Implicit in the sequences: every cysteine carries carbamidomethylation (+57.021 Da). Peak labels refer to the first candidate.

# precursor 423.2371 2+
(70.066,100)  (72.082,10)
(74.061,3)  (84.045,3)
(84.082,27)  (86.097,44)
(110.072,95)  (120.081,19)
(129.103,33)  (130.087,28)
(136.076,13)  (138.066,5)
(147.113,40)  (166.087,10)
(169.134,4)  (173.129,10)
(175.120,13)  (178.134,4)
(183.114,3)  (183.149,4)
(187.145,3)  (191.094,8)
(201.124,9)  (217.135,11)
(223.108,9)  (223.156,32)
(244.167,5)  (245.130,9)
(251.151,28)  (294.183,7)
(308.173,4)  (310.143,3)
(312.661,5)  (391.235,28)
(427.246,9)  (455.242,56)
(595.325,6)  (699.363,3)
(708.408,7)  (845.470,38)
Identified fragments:
y(1) +K: 147.113
y(2) +F: 294.183
y(3) +P: 391.235
y(5) +GF: 595.325
y(6) +L: 708.408
b(2) +HL: 251.151
b(3) +G: 308.173
b(4) +F: 455.242
b(6) +PF: 699.363
y(1)-H2O: 129.103
y(1)-NH3: 130.087
a(2): 223.156
a(4): 427.246
p: 845.470
int(FP-CO): 217.135
int(FP): 245.130
P immonium: 70.066
K-NH3 immonium: 84.082
L/I immonium: 86.097
H immonium: 110.072
F immonium: 120.081
Proposed peptide: HLGFPFK (99%)
Mods: none
Chemical formula: C43H60N10O8
Intensity explained: 83%
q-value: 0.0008
Protein: Large ribosomal subunit protein uL5 (rplE, A0ABY3Z5W5)
Precursor neutral mass: 844.460 Da
Order not fixed by the main ion series: none

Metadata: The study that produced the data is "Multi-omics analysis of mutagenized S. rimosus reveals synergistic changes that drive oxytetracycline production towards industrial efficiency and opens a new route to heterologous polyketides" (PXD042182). The material is from Streptomyces rimosus subsp. rimosus. Proteins were cut into peptides with trypsin. Spectra were acquired on Q Exactive HF. Fragments with a clear isotope pattern were recalculated as singly charged ions.